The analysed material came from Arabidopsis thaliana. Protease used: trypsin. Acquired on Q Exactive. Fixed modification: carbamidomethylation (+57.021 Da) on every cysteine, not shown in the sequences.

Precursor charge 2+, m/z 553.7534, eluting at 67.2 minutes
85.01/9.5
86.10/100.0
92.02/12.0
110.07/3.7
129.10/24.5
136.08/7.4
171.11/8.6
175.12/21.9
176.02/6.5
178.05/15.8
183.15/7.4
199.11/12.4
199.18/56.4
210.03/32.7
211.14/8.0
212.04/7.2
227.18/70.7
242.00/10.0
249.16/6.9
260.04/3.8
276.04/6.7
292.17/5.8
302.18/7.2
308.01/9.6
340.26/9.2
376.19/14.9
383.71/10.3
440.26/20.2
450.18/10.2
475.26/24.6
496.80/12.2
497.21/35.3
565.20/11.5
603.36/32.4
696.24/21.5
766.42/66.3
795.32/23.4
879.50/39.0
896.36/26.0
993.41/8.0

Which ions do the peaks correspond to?
y1+ +R at 175.12; y3+ +CD at 450.18; y4+ +D at 565.20; y5+ +M at 696.24; y6+ +V at 795.32; y7+ +T at 896.36; y8+ +P at 993.41; y8++ at 497.21; b2+ +IP at 211.14; a2+ at 183.15; imm. L/I at 86.10

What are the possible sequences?
IPTVMDCDR 99%
Looks chimeric with: LLIYKVSNR [z=2] - b2+ at 227.18; b3+ at 340.26; y3+ at 376.19; y4+ at 475.26; y5+ at 603.36; y6+ at 766.42; y7+ at 879.50